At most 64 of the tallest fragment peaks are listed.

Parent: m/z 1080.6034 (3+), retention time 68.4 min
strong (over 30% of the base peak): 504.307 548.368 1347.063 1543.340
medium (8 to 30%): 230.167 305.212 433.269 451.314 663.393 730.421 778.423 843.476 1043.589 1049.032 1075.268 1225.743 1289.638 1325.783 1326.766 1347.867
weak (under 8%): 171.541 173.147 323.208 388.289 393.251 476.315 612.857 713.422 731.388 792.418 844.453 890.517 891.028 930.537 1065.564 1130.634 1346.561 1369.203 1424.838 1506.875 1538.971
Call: [TMTpro]-QAPELSLSSQDLELVTK[TMTpro]EDPK[TMTpro] [99%]
Calculated mass: 3238.8118 Da; Precursor error: -7.2 ppm; Share of listed intensity explained: 51%; Cleavages seen: 12 of 20; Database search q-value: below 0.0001; Protein's organism: Homo sapiens; Precursor neutral mass: 3238.788 Da; Residues the ladder does not order: P3-L5, S9-D11, L12-L14, T16-E18
Fragment annotation:
548.368	y2
504.307	b2
433.269	b1
663.393	y3
1325.783	y6
843.476	b5
451.314	y1
305.212	tag ion
1043.589	b7
778.423	internal-TK[TMTpro]ED
930.537	b6
1130.634	b8
1424.838	y7
476.315	a2
890.517	y10++

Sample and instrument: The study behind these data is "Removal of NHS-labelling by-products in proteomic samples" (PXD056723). Organisms in this study: Homo sapiens and Bos taurus. Protein cleavage by trypsin. Peptides were fragmented with HCD and the spectra were recorded on Orbitrap Ascend.